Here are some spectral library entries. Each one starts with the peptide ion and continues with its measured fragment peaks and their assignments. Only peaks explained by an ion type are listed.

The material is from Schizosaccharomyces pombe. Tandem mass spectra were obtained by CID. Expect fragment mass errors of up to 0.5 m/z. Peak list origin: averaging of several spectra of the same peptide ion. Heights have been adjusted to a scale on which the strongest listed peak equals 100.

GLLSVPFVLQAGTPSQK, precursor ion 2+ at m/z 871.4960
(441.30 3) (y4-H2O)|(452.20 12) (b5-H2O)|(453.30 2) (b5-H2O isotope)
(459.30 20) (y4)|(460.30 3) (y4 isotope)|(470.30 8) (b5)
(560.30 11) (y5)|(599.40 3) (y6-H2O)|(617.40 9) (y6)
(636.90 6) (y12 2+)|(688.40 9) (y7)|(689.40 2) (y7 isotope)
(786.50 3) (y15 2+)|(798.40 2) (y8-H2O)|(813.60 2) (b8)
(816.30 7) (y8)|(817.40 3) (y8 isotope)|(911.50 2) (y9-H2O)
(929.60 10) (y9)|(930.60 3) (y9 isotope)|(1028.70 3) (y10)
(1054.60 3) (b10)|(1107.60 5) (b11-H2O)|(1125.70 3) (b11)
(1126.60 2) (b11 isotope)|(1175.70 3) (y11)|(1254.60 12) (y12-H2O)
(1265.50 16) (b13-H2O)|(1272.60 100) (y12)|(1273.60 35) (y12 isotope)
(1283.60 10) (b13)|(1284.60 5) (b13 isotope)|(1371.70 3) (y13)
How sure: 99%

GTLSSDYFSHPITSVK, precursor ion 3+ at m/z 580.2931
(527.60 23) (y14 3+)|(548.00 15) (b10 2+)|(590.00 11) (y10 2+)
(644.50 18) (y6 or b12-H2O 2+)|(647.50 21) (y11 2+)|(691.00 49) (y12 2+)
(734.60 100) (y13 2+)|(782.10 9) (y14-H2O 2+)|(791.10 73) (y14 2+)
How sure: 99%